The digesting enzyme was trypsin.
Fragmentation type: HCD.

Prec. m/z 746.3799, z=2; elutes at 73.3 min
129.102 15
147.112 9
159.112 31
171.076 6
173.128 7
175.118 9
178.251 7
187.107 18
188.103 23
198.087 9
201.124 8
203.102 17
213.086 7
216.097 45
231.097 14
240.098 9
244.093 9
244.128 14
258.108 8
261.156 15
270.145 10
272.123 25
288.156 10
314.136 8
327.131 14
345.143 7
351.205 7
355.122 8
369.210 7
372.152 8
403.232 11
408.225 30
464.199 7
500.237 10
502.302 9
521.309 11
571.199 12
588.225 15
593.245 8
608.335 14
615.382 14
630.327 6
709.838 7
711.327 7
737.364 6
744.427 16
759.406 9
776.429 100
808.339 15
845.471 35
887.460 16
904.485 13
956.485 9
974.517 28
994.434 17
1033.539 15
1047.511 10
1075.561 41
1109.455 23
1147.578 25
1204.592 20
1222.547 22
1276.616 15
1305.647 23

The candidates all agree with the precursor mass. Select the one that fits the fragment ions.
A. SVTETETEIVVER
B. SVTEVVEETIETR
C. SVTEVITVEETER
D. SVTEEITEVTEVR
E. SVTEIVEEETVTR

A = SVTETETEIVVER. Match counts for b and y ions: 12 for A, 6 for B, 6 for C, 7 for D and 6 for E.

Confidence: very strong, 99%
Peak identities: 175.12 -> y1; 403.23 -> y3; 502.30 -> y4; 615.38 -> y5; 744.43 -> y6; 845.47 -> y7; 974.52 -> y8; 1075.56 -> y9; 1204.59 -> y10; 1305.65 -> y11; 187.11 -> b2; 288.16 -> b3; 270.15 -> b3-H2O; 500.24 -> b5-H2O; 159.11 -> a2; 737.36 -> precursor-H2O++